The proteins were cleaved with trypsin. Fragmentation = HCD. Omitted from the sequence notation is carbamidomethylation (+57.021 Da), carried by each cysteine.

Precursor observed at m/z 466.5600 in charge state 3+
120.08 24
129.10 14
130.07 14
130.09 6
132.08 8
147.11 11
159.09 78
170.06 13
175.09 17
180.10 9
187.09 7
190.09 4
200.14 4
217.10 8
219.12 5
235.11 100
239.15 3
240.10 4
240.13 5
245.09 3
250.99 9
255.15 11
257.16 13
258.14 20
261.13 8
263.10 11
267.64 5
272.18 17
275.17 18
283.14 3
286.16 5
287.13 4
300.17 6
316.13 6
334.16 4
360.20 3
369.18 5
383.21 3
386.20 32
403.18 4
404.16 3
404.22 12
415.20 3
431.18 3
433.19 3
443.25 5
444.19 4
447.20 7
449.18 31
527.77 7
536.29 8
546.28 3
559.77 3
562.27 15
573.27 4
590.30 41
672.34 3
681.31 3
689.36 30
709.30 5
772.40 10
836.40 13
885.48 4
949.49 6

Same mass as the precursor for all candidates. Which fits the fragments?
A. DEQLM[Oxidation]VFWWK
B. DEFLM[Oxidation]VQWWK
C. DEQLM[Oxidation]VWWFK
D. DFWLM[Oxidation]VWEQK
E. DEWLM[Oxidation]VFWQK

D; DFWLM[Oxidation]VWEQK. Matches among the b and y ions: 2 for A, 1 for B, 2 for C, 11 for D and 2 for E.

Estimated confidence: 99%
Peak identities: 120.08 is Imm-F | 129.10 is y(1)-H2O | 130.09 is y(1)-NH3 | 147.11 is y(1) | 159.09 is Imm-W | 235.11 is a(2) | 245.09 is b(2)-H2O | 257.16 is y(2)-H2O | 258.14 is y(2)-NH3 | 261.13 is internal LM[Oxidation] | 263.10 is b(2) | 272.18 is internal WL-CO | 275.17 is y(2) | 286.16 is internal VW | 287.13 is y(4)-NH3++ | 300.17 is internal WL | 316.13 is internal WE | 334.16 is internal FW | 360.20 is internal LM[Oxidation]V | 386.20 is y(3)-H2O | 404.22 is y(3) | 415.20 is internal VWE | 431.18 is b(3)-H2O | 444.19 is internal WEQ | 447.20 is internal WLM[Oxidation] | 449.18 is b(3) | 546.28 is internal WLM[Oxidation]V | 559.77 is y(8)-NH3++ | 562.27 is b(4) | 573.27 is y(4)-NH3 | 590.30 is y(4) | 672.34 is y(5)-NH3 | 681.31 is a(5) | 689.36 is y(5) | 709.30 is b(5) | 772.40 is y(6)-CH4SO | 836.40 is y(6) | 885.48 is y(7)-CH4SO | 949.49 is y(7)